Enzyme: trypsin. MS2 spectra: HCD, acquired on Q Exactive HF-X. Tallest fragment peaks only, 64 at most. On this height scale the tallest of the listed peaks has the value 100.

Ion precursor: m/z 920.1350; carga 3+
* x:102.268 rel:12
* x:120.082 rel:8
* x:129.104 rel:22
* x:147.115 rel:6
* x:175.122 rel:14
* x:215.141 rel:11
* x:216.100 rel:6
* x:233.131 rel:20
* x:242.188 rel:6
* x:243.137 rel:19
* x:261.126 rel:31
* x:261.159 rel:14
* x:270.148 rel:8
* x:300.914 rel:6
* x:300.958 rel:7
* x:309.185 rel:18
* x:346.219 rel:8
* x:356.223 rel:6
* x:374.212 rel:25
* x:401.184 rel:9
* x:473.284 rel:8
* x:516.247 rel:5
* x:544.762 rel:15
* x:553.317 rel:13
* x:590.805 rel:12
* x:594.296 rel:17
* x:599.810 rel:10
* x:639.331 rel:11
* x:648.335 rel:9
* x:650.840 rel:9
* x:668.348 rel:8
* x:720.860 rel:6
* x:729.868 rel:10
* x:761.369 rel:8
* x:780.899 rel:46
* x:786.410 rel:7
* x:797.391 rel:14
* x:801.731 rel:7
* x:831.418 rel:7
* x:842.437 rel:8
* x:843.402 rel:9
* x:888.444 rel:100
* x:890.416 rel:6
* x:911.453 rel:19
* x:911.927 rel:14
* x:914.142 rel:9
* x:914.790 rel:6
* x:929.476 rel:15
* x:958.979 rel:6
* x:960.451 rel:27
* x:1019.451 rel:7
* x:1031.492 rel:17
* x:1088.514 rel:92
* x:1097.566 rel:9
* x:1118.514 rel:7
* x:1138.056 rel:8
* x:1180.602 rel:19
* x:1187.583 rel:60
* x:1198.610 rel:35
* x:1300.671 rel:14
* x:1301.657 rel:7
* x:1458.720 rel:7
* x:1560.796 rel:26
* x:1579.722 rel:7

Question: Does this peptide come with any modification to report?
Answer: No modifications to list.

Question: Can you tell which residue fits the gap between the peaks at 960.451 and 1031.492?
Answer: The gap comes to 71.041. The residue that fits is alanine (A), residue mass 71.037.

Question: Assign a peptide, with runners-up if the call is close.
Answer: ELIKNEDSPATPYIVGAYEDSYKR, probability 99%

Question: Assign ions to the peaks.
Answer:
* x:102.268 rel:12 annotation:n/a
* x:120.082 rel:8 annotation:n/a
* x:129.104 rel:22 annotation:n/a
* x:147.115 rel:6 annotation:n/a
* x:175.122 rel:14 annotation:y1
* x:215.141 rel:11 annotation:a2
* x:216.100 rel:6 annotation:n/a
* x:233.131 rel:20 annotation:int(PY-28)
* x:242.188 rel:6 annotation:int(IK)
* x:243.137 rel:19 annotation:b2
* x:261.126 rel:31 annotation:int(PY)
* x:261.159 rel:14 annotation:n/a
* x:270.148 rel:8 annotation:int(PAT)
* x:300.914 rel:6 annotation:n/a
* x:300.958 rel:7 annotation:n/a
* x:309.185 rel:18 annotation:n/a
* x:346.219 rel:8 annotation:n/a
* x:356.223 rel:6 annotation:b3
* x:374.212 rel:25 annotation:int(PYI)
* x:401.184 rel:9 annotation:n/a
* x:473.284 rel:8 annotation:int(PYIV)
* x:516.247 rel:5 annotation:y8^2+
* x:544.762 rel:15 annotation:y9^2+
* x:553.317 rel:13 annotation:y4
* x:590.805 rel:12 annotation:b11-18^2+
* x:594.296 rel:17 annotation:y10^2+
* x:599.810 rel:10 annotation:b11^2+
* x:639.331 rel:11 annotation:b12-18^2+
* x:648.335 rel:9 annotation:b12^2+
* x:650.840 rel:9 annotation:y11^2+
* x:668.348 rel:8 annotation:y5
* x:720.860 rel:6 annotation:b13-18^2+
* x:729.868 rel:10 annotation:b13^2+
* x:761.369 rel:8 annotation:n/a
* x:780.899 rel:46 annotation:y13^2+
* x:786.410 rel:7 annotation:b14^2+
* x:797.391 rel:14 annotation:y6
* x:801.731 rel:7 annotation:y21^3+
* x:831.418 rel:7 annotation:y14^2+
* x:842.437 rel:8 annotation:b7
* x:843.402 rel:9 annotation:n/a
* x:888.444 rel:100 annotation:n/a
* x:890.416 rel:6 annotation:n/a
* x:911.453 rel:19 annotation:b8-18
* x:911.927 rel:14 annotation:n/a
* x:914.142 rel:9 annotation:precursor-18^3+
* x:914.790 rel:6 annotation:n/a
* x:929.476 rel:15 annotation:b8
* x:958.979 rel:6 annotation:y17^2+
* x:960.451 rel:27 annotation:y7
* x:1019.451 rel:7 annotation:n/a
* x:1031.492 rel:17 annotation:y8
* x:1088.514 rel:92 annotation:y9
* x:1097.566 rel:9 annotation:b10
* x:1118.514 rel:7 annotation:n/a
* x:1138.056 rel:8 annotation:b21-18^2+
* x:1180.602 rel:19 annotation:b11-18
* x:1187.583 rel:60 annotation:y10
* x:1198.610 rel:35 annotation:b11
* x:1300.671 rel:14 annotation:y11
* x:1301.657 rel:7 annotation:n/a
* x:1458.720 rel:7 annotation:b13
* x:1560.796 rel:26 annotation:y13
* x:1579.722 rel:7 annotation:n/a